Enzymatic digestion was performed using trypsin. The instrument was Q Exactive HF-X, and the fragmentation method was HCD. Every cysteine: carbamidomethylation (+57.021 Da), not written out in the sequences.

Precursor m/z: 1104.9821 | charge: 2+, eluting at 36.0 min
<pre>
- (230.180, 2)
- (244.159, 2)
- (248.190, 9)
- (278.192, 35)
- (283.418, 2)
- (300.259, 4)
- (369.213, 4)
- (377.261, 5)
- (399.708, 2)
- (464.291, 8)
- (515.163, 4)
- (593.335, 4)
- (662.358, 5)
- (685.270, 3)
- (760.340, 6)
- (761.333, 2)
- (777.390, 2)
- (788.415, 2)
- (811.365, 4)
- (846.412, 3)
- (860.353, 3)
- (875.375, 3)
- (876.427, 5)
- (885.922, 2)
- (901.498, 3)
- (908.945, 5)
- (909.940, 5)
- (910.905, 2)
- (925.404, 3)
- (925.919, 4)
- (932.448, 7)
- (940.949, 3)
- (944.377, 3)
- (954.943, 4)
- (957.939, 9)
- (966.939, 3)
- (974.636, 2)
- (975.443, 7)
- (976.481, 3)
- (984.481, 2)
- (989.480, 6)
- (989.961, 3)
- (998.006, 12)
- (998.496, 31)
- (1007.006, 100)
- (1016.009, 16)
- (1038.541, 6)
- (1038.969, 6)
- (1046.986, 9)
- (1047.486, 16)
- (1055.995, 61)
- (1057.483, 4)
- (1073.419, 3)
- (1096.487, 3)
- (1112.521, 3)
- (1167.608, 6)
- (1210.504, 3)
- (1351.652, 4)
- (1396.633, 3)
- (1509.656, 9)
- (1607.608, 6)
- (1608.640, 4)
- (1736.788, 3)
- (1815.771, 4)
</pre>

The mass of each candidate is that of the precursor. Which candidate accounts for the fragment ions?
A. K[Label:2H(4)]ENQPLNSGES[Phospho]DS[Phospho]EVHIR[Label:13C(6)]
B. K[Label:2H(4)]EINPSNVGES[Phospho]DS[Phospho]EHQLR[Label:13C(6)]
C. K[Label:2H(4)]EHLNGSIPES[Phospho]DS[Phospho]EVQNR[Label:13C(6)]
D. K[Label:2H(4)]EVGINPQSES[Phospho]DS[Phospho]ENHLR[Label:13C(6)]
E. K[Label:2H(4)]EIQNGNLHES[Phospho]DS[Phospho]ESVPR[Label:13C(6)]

Option E. Count of matched b and y ions: 1 for A, 0 for B, 0 for C, 0 for D and 8 for E.

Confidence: confident
Annotation:
m/z 244.159: b2-H2O
m/z 278.192: y2
m/z 377.261: y3
m/z 464.291: y4
m/z 593.335: y5
m/z 662.358: y6-H3PO4
m/z 760.340: y6
m/z 777.390: y7-H3PO4
m/z 788.415: b7
m/z 901.498: b8
m/z 925.404: y16-H3PO4^2
m/z 944.377: y8-H3PO4
m/z 1055.995: precursor-H3PO4^2
m/z 1073.419: y9-H3PO4
m/z 1167.608: b10
m/z 1351.652: b12-H3PO4